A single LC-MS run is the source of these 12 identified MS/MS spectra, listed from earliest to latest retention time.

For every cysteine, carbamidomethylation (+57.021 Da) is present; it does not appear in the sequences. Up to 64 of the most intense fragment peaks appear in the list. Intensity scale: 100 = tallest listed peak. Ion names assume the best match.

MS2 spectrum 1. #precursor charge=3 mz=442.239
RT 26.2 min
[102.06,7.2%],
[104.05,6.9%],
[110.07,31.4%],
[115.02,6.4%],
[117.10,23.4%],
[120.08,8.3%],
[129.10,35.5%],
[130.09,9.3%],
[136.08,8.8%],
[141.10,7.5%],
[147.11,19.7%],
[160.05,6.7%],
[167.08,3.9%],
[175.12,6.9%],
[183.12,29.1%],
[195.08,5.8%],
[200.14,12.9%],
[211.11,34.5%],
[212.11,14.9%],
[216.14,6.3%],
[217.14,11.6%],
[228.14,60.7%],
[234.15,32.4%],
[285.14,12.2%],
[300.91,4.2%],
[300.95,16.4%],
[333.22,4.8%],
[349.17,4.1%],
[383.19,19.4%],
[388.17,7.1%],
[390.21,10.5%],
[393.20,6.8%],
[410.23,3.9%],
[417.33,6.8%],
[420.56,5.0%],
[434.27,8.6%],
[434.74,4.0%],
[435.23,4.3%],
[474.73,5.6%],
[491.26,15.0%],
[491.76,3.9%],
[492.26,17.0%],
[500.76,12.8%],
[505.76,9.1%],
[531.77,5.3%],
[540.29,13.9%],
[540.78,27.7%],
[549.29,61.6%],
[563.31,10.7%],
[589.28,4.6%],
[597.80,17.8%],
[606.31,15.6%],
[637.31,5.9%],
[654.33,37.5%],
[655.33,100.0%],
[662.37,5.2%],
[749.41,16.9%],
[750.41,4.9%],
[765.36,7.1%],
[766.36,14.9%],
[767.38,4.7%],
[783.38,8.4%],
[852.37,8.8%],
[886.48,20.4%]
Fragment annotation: {"y10++": 549.29, "b2+": 228.14, "y1-H2O+": 129.10, "b2-NH3+": 211.11, "y2+": 234.15, "imm. H": 110.07, "y10-NH3++": 540.78, "y8+": 886.48, "y1+": 147.11, "y11-NH3++": 597.80, "y7+": 749.41, "y11++": 606.31, "NP internal": 212.11, "y10-H2O++": 540.29, "a2+": 200.14, "y9++": 500.76, "y5+": 563.31, "y1-NH3+": 130.09, "y4+": 434.27, "imm. E": 102.06, "y2-H2O+": 216.14, "y3+": 333.22, "y8-NH3++": 435.23, "PNH internal": 349.17, "y8-H2O++": 434.74, "y9-H2O++": 491.76}
Top hit: INPNHSVETVSK
Reliability: 0.99
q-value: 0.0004

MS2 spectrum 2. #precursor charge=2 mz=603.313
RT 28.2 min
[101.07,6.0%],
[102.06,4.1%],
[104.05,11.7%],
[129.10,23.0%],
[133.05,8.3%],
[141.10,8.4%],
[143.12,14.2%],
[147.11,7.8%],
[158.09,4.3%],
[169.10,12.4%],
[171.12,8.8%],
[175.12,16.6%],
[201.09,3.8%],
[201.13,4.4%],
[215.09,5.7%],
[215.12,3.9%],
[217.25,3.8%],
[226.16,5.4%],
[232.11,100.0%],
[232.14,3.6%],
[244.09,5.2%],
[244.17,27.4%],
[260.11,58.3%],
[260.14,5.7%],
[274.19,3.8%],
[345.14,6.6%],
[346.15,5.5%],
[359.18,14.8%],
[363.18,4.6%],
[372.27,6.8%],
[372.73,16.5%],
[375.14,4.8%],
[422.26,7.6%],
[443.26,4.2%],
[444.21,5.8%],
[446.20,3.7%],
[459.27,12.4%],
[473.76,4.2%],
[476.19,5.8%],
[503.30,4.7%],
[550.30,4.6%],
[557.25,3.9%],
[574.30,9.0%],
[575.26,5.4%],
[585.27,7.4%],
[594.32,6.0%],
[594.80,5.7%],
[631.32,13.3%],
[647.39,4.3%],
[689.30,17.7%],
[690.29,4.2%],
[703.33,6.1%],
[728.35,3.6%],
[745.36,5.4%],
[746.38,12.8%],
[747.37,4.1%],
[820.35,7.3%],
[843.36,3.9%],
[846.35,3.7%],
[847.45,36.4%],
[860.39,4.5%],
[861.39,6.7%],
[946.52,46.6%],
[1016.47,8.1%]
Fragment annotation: {"a2+": 232.11, "b2+": 260.11, "y8+": 946.52, "y7+": 847.45, "y2+": 244.17, "y1-H2O+": 129.10, "b3+": 359.18, "imm. M": 104.05, "a1+": 133.05, "y1+": 147.11, "y3+": 372.27, "TNE internal": 345.14, "TNEM internal": 476.19, "precursor-NH3++": 594.80, "y2-H2O+": 226.16, "NE internal": 244.09, "y4+": 503.30, "VT internal": 201.13, "y8++": 473.76, "imm. E": 102.06, "b5-NH3+": 557.25}
Top hit: CVVTNEMKPK
Reliability: 0.99
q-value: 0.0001

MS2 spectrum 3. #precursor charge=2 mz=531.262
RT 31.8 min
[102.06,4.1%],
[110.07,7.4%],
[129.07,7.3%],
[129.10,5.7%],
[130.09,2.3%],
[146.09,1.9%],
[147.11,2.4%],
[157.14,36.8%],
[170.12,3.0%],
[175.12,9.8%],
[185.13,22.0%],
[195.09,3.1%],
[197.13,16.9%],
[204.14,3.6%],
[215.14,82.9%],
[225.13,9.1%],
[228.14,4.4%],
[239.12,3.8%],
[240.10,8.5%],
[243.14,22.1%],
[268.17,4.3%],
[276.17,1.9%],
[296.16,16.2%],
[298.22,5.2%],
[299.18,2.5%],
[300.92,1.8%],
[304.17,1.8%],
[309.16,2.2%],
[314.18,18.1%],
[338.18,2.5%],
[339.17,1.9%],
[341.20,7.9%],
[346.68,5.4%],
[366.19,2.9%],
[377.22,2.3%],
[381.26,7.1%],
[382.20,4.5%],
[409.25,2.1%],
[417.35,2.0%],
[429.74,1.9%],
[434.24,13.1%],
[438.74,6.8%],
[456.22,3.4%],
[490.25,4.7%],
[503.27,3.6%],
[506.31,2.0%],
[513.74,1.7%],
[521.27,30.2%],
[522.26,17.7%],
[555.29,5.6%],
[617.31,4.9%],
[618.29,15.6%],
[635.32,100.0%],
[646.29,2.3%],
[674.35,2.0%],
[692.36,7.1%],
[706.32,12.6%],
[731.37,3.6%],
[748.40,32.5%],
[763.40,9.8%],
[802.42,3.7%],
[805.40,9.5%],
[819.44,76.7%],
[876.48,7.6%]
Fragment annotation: {"precursor-H2O++": 522.26, "y5+": 706.32, "y1+": 175.12, "y6+": 805.40, "b2-NH3+": 240.10, "y3+": 490.25, "imm. E": 102.06, "b2-H2O+": 239.12, "b3-H2O+": 338.18, "b3-NH3+": 339.17, "y2+": 304.17}
Top hit: QQVSEWER
Reliability: 0.90
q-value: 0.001
Another precursor seems to contribute: EIAINSGTTR [z=2] - b2+ 243.14, y2+ 276.17, b3+ 314.18, y3+ 377.22, y4+ 434.24, y5+ 521.27, y6+ 635.32, y7+ 748.40, y8+ 819.44

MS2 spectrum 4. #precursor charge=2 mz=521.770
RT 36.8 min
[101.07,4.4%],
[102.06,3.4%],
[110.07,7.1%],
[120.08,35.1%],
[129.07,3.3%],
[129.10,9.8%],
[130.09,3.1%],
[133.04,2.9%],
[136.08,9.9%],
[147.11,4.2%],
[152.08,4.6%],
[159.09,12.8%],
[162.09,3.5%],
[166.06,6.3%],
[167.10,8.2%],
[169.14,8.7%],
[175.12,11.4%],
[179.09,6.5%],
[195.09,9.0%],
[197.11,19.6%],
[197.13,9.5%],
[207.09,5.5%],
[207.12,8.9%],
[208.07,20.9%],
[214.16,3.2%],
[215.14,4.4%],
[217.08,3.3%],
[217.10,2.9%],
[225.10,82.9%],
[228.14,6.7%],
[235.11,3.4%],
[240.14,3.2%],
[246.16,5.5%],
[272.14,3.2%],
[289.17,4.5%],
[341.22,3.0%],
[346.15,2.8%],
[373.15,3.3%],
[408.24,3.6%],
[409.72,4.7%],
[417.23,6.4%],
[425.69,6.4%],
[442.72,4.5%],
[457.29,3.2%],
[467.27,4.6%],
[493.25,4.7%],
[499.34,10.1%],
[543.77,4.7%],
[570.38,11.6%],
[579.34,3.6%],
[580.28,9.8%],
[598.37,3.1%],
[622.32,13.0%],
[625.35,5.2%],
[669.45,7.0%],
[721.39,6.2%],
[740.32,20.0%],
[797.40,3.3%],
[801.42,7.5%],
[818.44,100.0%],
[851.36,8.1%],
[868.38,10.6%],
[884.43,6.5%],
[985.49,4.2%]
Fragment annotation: {"y6+": 818.44, "b2+": 225.10, "imm. F": 120.08, "a2+": 197.11, "y4+": 622.32, "imm. W": 159.09, "y1+": 175.12, "PV internal": 197.13, "PV-CO internal": 169.14, "y6-NH3+": 801.42, "imm. H": 110.07, "y5+": 721.39, "b2-H2O+": 207.09, "y6++": 409.72, "y2+": 289.17, "y2-NH3+": 272.14}
Top hit: SHPVWFNR
Reliability: 0.99
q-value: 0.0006
Another precursor seems to contribute: EKNLLVQCYQNR [z=3] - y3+ 417.23, b5+ 598.37, y5+ 740.32, y6+ 868.38

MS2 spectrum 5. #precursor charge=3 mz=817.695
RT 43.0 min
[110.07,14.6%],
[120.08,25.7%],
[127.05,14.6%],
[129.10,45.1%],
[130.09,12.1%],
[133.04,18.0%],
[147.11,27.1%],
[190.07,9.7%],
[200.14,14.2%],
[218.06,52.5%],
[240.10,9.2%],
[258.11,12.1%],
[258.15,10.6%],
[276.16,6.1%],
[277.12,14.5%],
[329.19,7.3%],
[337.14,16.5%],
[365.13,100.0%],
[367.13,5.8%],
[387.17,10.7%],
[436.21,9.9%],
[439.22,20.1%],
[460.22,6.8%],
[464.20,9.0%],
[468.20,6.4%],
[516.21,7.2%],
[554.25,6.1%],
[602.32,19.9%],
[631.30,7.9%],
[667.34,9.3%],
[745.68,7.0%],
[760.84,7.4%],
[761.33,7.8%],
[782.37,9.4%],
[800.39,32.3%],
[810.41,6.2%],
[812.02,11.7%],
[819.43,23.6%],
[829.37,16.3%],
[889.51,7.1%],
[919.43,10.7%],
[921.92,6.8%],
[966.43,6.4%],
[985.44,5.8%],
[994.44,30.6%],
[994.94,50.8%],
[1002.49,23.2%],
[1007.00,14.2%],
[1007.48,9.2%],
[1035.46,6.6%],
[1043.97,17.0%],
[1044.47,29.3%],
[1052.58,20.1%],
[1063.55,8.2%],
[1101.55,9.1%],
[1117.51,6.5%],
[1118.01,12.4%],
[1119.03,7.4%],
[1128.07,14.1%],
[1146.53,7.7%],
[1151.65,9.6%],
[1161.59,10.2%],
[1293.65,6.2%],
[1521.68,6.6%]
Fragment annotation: {"b3+": 365.13, "b2+": 218.06, "y17++ iso1": 994.94, "y1-H2O+": 129.10, "y17++": 994.44, "y18++ iso1": 1044.47, "y1+": 147.11, "imm. F": 120.08, "y3+": 439.22, "a1+": 133.04, "y18++": 1043.97, "a3+": 337.14, "y14++": 829.37, "imm. H": 110.07, "y19++ iso1": 1118.01, "y1-NH3+": 130.09, "precursor-NH3+++": 812.02, "y7+": 919.43, "y2-H2O+": 258.15, "a4+": 436.21, "a2+": 190.07, "y6+": 782.37, "y5+": 667.34, "b4+": 464.20, "y10++": 631.30, "y13++": 760.84, "y7++": 460.22, "y18-NH3++": 1035.46, "y19++": 1117.51, "y4+": 554.25, "y2+": 276.16, "y17-H2O++": 985.44}
Top hit: CGFVGCIHGSDLNDHDLDYEK
Reliability: 0.99
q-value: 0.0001

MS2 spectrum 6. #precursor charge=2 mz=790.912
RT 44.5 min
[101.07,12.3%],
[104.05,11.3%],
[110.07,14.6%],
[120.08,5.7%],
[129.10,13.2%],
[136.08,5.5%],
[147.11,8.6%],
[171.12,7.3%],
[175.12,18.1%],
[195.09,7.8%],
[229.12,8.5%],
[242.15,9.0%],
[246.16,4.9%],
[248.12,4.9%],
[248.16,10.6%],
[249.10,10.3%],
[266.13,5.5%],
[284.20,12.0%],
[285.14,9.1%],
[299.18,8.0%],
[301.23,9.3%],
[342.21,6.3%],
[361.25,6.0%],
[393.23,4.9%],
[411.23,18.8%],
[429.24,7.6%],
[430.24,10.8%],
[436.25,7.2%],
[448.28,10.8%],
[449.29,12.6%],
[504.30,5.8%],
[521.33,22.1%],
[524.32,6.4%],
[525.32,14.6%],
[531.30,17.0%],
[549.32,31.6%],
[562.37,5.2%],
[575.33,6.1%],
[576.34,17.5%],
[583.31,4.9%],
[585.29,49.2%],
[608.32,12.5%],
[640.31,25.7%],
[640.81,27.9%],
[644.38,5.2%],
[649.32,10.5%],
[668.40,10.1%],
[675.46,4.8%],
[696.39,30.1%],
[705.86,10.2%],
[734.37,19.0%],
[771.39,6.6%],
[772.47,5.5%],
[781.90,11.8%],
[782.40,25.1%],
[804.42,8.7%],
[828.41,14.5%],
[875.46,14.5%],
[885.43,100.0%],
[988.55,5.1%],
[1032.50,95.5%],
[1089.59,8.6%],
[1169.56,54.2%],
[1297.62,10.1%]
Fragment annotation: {"y8+": 885.43, "y9+": 1032.50, "y10+": 1169.56, "y10++": 585.29, "b5+": 549.32, "b6+": 696.39, "y11-NH3++": 640.81, "y11-H2O++": 640.31, "precursor-NH3++": 782.40, "a5+": 521.33, "y13++": 734.37, "y1+": 175.12, "imm. H": 110.07, "y7+": 828.41, "y5+": 608.32, "imm. Q": 101.07, "b3+": 284.20, "precursor-H2O++": 781.90, "y11++": 649.32, "y12++": 705.86, "a6+": 668.40, "y11+": 1297.62, "HF internal": 285.14, "IQ internal": 242.15, "GIQ internal": 299.18, "b2+": 171.12, "y6+": 771.39, "imm. F": 120.08, "imm. Y": 136.08, "QH internal": 266.13, "y2+": 246.16, "y3+": 393.23}
Top hit: LGIQHFGGYSQFAR
Reliability: 0.99
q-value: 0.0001

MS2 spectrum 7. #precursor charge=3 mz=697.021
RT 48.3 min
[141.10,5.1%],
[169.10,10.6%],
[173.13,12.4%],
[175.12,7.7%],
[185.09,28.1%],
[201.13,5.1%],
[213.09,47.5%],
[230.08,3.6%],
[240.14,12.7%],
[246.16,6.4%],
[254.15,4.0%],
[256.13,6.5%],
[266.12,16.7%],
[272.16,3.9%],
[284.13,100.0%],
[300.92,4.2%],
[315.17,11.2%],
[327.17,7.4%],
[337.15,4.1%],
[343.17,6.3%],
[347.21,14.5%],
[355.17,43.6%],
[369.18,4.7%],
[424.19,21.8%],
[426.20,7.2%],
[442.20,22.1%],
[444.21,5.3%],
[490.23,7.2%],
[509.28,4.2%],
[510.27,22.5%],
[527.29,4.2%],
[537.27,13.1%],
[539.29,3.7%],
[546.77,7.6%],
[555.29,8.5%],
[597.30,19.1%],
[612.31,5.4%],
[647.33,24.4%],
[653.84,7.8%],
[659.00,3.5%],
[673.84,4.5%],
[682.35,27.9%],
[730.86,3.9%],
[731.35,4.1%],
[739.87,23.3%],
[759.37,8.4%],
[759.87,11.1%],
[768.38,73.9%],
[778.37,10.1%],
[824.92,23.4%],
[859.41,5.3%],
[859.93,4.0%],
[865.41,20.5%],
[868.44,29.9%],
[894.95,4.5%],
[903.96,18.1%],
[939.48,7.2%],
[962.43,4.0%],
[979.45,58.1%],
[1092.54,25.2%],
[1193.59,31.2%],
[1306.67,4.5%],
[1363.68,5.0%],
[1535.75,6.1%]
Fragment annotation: {"b3+": 284.13, "y8+": 979.45, "b2+": 213.09, "b4+": 355.17, "y10+": 1193.59, "a2+": 185.09, "y12++": 682.35, "y9+": 1092.54, "y5+": 647.33, "y4+": 510.27, "b5+": 442.20, "b5-H2O+": 424.19, "y7+": 865.41, "y10++": 597.30, "b3-H2O+": 266.12, "y3+": 347.21, "b6-H2O+": 537.27, "PAA internal": 240.14, "SL-CO internal": 173.13, "y5-H2O++": 315.17, "y14-NH3++ iso1": 759.87, "PA internal": 169.10, "y6+": 778.37, "b6+": 555.29, "y14-NH3++": 759.37, "y11++": 653.84, "y1+": 175.12, "y9++": 546.77, "a4+": 327.17, "y8++": 490.23, "a3+": 256.13, "y2+": 246.16, "b7+": 612.31, "SL internal": 201.13, "PA-CO internal": 141.10, "y12+": 1363.68, "y12-NH3++": 673.84, "y11+": 1306.67, "y17-NH3++": 894.95, "a6+": 527.29, "b4-H2O+": 337.15, "y13-NH3++ iso1": 731.35, "y8-NH3+": 962.43, "ASL-H2O internal": 254.15, "y13-NH3++": 730.86, "ASL internal": 272.16}
Top hit: DPAASLGNGLTINSMHYTAR
Reliability: 0.99
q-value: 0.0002

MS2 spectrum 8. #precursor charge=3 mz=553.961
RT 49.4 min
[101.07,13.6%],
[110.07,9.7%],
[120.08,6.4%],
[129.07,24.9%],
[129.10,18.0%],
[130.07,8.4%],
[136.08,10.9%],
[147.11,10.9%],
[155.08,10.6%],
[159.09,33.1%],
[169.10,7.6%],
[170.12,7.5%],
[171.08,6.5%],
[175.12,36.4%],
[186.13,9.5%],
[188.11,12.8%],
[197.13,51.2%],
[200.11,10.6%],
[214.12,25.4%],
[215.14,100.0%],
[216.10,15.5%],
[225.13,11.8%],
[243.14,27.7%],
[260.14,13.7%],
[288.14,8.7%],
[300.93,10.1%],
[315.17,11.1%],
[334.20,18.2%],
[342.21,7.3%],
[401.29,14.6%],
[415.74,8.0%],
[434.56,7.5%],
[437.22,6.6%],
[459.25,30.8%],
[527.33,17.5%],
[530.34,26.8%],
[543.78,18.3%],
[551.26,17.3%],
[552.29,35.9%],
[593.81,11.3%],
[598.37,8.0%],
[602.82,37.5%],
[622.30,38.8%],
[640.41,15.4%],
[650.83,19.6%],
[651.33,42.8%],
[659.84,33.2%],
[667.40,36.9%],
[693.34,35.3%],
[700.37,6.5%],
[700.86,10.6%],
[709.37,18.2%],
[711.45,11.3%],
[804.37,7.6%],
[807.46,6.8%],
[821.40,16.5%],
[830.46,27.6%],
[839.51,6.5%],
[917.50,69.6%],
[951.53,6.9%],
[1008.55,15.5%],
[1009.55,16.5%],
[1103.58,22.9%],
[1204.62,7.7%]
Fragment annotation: {"a2+": 215.14, "y7+": 917.50, "y10-NH3++": 651.33, "y9++": 602.82, "y5+": 667.40, "y1+": 175.12, "y8++": 552.29, "y10++": 659.84, "imm. W": 159.09, "y7++": 459.25, "b2+": 243.14, "y6+": 830.46, "y4+": 530.34, "VN internal": 214.12, "y8+": 1103.58, "y10-H2O++": 650.83, "y8-NH3++": 543.78, "y5++": 334.20, "y11++": 709.37, "NT internal": 216.10, "y3+": 401.29, "TW-CO internal": 260.14, "NT-CO internal": 188.11, "b2-H2O+": 225.13, "y9-H2O++": 593.81, "VNT internal": 315.17, "imm. Y": 136.08, "y11-NH3++": 700.86, "imm. H": 110.07, "TW internal": 288.14, "y6++": 415.74, "y9+": 1204.62, "b3+": 342.21, "y11-H2O++": 700.37}
Top hit: EIVNTWSYHELIR
Reliability: 0.99
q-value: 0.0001
Another precursor seems to contribute: GKLDIIAQQAANFDR [z=3] - b2+ 186.13, y3+ 437.22, b5+ 527.33, y5+ 622.30, b6+ 640.41, y6+ 693.34, b7+ 711.45, y7+ 821.40, b8+ 839.51

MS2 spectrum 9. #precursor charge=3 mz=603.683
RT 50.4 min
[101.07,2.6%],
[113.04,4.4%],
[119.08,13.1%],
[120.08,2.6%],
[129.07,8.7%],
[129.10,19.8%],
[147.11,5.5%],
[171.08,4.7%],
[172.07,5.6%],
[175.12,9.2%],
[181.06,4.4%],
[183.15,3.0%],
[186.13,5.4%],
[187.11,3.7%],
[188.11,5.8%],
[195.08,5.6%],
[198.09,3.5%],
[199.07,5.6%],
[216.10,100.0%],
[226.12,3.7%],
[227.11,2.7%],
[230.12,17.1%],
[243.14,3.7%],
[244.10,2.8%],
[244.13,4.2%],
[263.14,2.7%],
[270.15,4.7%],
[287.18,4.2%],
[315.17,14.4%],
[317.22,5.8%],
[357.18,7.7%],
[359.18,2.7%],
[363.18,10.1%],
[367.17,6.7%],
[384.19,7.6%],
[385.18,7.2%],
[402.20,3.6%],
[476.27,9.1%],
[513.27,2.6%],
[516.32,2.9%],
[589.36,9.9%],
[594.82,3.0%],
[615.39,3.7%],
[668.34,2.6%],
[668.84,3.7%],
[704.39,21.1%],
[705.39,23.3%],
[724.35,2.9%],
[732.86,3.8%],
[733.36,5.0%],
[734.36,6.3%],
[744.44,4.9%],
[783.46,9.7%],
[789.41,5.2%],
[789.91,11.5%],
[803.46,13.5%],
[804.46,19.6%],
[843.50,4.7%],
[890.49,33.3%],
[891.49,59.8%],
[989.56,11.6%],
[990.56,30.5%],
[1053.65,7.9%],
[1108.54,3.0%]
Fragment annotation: {"y14++": 783.46, "y1+": 175.12, "y9+": 1053.65, "y6+": 744.44, "y7+": 843.50, "b2+": 244.13, "b2-H2O+": 226.12, "y5+": 615.39, "y4+": 516.32, "b2-NH3+": 227.11}
Top hit: KDPETGKPIVEVILDR
Reliability: 0.90
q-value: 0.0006

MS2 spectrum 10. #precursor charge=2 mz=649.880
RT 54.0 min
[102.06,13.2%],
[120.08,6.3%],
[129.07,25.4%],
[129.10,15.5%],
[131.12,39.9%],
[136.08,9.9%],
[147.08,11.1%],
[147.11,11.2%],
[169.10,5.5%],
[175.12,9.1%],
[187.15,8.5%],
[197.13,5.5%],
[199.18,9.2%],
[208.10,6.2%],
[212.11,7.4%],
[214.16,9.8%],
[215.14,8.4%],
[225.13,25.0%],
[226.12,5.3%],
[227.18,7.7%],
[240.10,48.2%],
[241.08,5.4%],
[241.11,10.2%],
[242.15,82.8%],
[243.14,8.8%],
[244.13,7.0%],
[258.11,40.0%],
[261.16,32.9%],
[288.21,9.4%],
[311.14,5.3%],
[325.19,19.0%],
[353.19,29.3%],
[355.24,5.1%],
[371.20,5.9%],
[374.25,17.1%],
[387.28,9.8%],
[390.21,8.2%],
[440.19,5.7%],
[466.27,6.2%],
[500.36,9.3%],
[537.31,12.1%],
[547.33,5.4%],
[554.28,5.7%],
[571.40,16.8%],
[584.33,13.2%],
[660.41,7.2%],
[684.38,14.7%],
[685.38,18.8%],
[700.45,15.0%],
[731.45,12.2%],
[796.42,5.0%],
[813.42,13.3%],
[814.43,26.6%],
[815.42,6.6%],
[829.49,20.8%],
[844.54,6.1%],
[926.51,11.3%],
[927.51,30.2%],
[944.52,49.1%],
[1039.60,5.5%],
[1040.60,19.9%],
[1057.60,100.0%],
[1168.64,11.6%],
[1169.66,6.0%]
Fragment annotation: {"y9+": 1057.60, "b2+": 242.15, "y8+": 944.52, "b2-NH3+": 225.13, "y7+": 829.49, "y5+": 571.40, "y6+": 700.45, "imm. E": 102.06, "y10-H2O++": 584.33, "y10-NH3+": 1168.64, "y8-H2O+": 926.51, "y3+": 387.28, "a2+": 214.16, "y2+": 288.21, "y4+": 500.36, "y1+": 175.12, "b3+": 355.24}
Top hit: LQLDEEALVLR
Reliability: 0.99
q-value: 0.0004
Another precursor seems to contribute: EQILEFYINK [z=2] - y1+ 147.11, b2+ 258.11, y2+ 261.16, b3+ 371.20, y3+ 374.25, y4+ 537.31, y5+ 684.38, y6+ 813.42

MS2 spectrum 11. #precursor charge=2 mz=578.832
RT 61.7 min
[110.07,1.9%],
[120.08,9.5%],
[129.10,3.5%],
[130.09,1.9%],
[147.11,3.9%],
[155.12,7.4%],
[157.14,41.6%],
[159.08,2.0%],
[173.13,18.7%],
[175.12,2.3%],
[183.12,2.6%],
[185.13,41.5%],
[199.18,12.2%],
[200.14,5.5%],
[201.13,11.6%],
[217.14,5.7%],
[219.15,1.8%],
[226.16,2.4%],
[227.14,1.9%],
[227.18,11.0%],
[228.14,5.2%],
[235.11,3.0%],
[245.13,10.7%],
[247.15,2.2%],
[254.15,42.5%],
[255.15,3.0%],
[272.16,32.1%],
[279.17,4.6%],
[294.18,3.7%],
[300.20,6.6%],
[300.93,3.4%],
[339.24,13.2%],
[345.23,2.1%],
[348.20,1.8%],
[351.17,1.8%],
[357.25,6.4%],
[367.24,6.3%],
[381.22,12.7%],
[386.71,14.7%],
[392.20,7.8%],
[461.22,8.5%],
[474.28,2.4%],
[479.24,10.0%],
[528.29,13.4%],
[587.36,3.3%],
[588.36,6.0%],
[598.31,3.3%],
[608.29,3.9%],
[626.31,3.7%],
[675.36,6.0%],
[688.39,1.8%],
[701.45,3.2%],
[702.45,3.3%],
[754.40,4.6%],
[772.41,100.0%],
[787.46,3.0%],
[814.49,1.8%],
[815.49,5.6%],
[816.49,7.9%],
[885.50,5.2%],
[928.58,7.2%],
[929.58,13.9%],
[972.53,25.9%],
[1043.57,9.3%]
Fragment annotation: {"y6+": 772.41, "b3-H2O+": 254.15, "a2+": 157.14, "b2+": 185.13, "b3+": 272.16, "y8+": 972.53, "SI-CO internal": 173.13, "y6++": 386.71, "y4+": 528.29, "y3+": 381.22, "SI internal": 201.13, "PF internal": 245.13, "PFFS internal": 479.24, "imm. F": 120.08, "y9+": 1043.57, "PFF internal": 392.20, "b4-H2O+": 367.24, "y5+": 675.36, "PF-CO internal": 217.14, "y7+": 885.50, "y6-H2O+": 754.40, "y1+": 147.11, "y2+": 294.18, "PFFSF internal": 626.31, "y1-H2O+": 129.10, "FS internal": 235.11, "SI-H2O internal": 183.12, "AS internal": 159.08, "y1-NH3+": 130.09}
Top hit: LASIPFFSFK
Reliability: 0.99
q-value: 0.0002
Another precursor seems to contribute: LLLNIIEGIR [z=2] - y1+ 175.12, b2+ 227.18, y3+ 345.23, y4+ 474.28, y5+ 587.36, y7+ 814.49

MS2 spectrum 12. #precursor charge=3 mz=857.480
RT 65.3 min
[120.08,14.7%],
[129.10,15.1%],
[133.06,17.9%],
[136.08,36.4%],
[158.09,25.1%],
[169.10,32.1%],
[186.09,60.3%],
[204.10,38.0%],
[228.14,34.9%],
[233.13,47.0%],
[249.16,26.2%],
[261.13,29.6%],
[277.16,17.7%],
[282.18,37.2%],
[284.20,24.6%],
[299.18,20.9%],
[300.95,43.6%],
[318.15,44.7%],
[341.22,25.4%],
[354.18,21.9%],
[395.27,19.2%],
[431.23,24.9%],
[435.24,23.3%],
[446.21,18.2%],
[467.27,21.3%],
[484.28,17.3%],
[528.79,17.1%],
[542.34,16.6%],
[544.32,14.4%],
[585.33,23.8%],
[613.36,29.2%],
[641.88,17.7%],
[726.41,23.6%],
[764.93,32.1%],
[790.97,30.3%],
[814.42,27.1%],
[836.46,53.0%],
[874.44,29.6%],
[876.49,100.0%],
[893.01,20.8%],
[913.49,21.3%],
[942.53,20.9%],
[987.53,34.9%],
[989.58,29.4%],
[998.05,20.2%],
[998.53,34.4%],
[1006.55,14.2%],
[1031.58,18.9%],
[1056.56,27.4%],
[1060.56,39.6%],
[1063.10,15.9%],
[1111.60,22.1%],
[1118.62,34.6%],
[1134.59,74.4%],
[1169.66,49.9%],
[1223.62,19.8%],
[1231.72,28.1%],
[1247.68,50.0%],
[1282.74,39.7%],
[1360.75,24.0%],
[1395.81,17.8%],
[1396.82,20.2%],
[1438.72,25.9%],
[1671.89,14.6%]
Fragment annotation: {"y14++": 836.46, "a2+": 233.13, "b3+": 318.15, "imm. Y": 136.08, "y19-NH3++": 1118.62, "b2+": 261.13, "LQV internal": 341.22, "y1-NH3+": 158.09, "y3+": 435.24, "y9+": 1111.60, "LGQ internal": 299.18, "y16++": 942.53, "y15++": 893.01, "y17-NH3++": 998.05, "b4+": 446.21, "y18++": 1063.10, "imm. F": 120.08, "y14+": 1671.89, "y17++": 1006.55}
Top hit: M[Oxidation]LGQLQVLPNVHLILTSFDYPR
Reliability: 0.90
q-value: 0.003
Another precursor seems to contribute: KEELIDTLNILLNAN [z=2] - y1+ 133.06, y2+ 204.10, y4+ 431.23, y5+ 544.32, b5+ 613.36, b9+ 1056.56, b11+ 1282.74

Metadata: Experimental condition: material: bacterial cells; medium: meat simulation medium; time: exponential growth phase. Peptides were produced with trypsin as the protease. For these measurements the instrument was Q Exactive HF-X and fragmentation was done by HCD.